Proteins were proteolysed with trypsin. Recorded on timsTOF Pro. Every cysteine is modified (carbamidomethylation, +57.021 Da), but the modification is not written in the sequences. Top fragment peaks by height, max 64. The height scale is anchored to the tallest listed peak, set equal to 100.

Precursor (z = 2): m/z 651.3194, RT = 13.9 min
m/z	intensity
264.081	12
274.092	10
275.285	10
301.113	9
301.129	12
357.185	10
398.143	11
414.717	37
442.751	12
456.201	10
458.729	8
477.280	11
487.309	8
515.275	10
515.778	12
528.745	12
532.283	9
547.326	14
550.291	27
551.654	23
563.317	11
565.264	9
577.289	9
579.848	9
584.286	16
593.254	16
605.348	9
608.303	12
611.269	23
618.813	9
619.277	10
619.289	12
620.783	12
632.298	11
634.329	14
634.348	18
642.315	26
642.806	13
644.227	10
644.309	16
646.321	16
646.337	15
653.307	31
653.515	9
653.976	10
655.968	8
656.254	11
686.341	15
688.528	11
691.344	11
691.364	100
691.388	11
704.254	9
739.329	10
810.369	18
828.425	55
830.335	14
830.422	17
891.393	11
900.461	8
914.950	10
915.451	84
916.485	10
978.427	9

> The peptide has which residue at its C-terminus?
Residue: arginine (R).

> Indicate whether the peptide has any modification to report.
No.

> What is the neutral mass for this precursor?
Neutral mass: 1300.624 Da; formula: (m/z − 1.00728) × 2.

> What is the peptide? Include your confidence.
SDAISHGASTSLR
Confidence in the match: confident, 99%

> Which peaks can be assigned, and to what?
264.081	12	unknown
274.092	10	unknown
275.285	10	unknown
301.113	9	unknown
301.129	12	unknown
357.185	10	unknown
398.143	11	unknown
414.717	37	y8++
442.751	12	unknown
456.201	10	b5-H2O
458.729	8	unknown
477.280	11	unknown
487.309	8	unknown
515.275	10	unknown
515.778	12	unknown
528.745	12	unknown
532.283	9	unknown
547.326	14	unknown
550.291	27	y11++
551.654	23	unknown
563.317	11	y5
565.264	9	unknown
577.289	9	unknown
579.848	9	unknown
584.286	16	unknown
593.254	16	b6-H2O
605.348	9	unknown
608.303	12	unknown
611.269	23	b6
618.813	9	unknown
619.277	10	unknown
619.289	12	unknown
620.783	12	unknown
632.298	11	unknown
634.329	14	unknown
634.348	18	y6
642.315	26	prec-H2O++
642.806	13	prec-NH3++
644.227	10	unknown
644.309	16	unknown
646.321	16	unknown
646.337	15	unknown
653.307	31	unknown
653.515	9	unknown
653.976	10	unknown
655.968	8	unknown
656.254	11	unknown
686.341	15	unknown
688.528	11	unknown
691.344	11	unknown
691.364	100	y7
691.388	11	unknown
704.254	9	unknown
739.329	10	b8
810.369	18	unknown
828.425	55	y8
830.335	14	unknown
830.422	17	unknown
891.393	11	unknown
900.461	8	unknown
914.950	10	unknown
915.451	84	y9
916.485	10	unknown
978.427	9	unknown

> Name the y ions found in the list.
y5, y6, y7, y8, y9 and y11.

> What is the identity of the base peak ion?
The signal at m/z 691.364 corresponds to y7, namely the last 7 residues (GASTSLR), charge 1+.

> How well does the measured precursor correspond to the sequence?
The computed m/z is 651.3258; the error is therefore -9.9 ppm.

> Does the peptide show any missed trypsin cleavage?
Missed cleavages: none.